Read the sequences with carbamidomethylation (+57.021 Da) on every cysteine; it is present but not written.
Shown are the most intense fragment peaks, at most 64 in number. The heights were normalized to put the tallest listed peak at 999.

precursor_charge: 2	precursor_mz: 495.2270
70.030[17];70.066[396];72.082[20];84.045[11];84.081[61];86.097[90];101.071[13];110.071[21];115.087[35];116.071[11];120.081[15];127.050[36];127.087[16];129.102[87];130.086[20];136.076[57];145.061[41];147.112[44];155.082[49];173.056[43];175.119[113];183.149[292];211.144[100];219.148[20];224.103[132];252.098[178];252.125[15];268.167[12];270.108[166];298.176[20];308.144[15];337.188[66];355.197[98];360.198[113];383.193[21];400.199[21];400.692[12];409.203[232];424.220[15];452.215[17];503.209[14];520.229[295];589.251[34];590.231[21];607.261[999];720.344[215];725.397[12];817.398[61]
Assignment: N[+0.9840]GPLSCGQR (0.99)
Chemical formula: C38H64N14O15S | Calculated monoisotopic mass: 988.4396 Da | Precursor error: -0.2 ppm | Share of listed intensity explained: 84% | Bonds covered: 6 of 8 | Order not shown by the fragments: N1-G2, G7-Q8
Assigned peaks:
70.030[17] [n/a];70.066[396] [imm(P)];72.082[20] [n/a];84.045[11] [imm(Q-NH3)];84.081[61] [n/a];86.097[90] [imm(L/I)];101.071[13] [imm(Q)];110.071[21] [n/a];115.087[35] [n/a];116.071[11] [n/a];120.081[15] [n/a];127.050[36] [n/a];127.087[16] [internal GP-CO];129.102[87] [n/a];130.086[20] [n/a];136.076[57] [n/a];145.061[41] [a2];147.112[44] [n/a];155.082[49] [internal GP];173.056[43] [b2];175.119[113] [y1];183.149[292] [internal PL-CO];211.144[100] [internal PL];219.148[20] [n/a];224.103[132] [n/a];252.098[178] [b3-H2O];252.125[15] [n/a];268.167[12] [internal GPL];270.108[166] [b3];298.176[20] [internal PLS];308.144[15] [n/a];337.188[66] [n/a];355.197[98] [a4];360.198[113] [y3];383.193[21] [b4];400.199[21] [y7-H2O(2+)];400.692[12] [y7-NH3(2+)];409.203[232] [y7(2+)];424.220[15] [n/a];452.215[17] [b5-H2O];503.209[14] [n/a];520.229[295] [y4];589.251[34] [y5-H2O];590.231[21] [y5-NH3];607.261[999] [y5];720.344[215] [y6];725.397[12] [n/a];817.398[61] [y7]

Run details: Sample: Homo sapiens. Protein digestion was performed with trypsin. Data acquired on Q Exactive HF.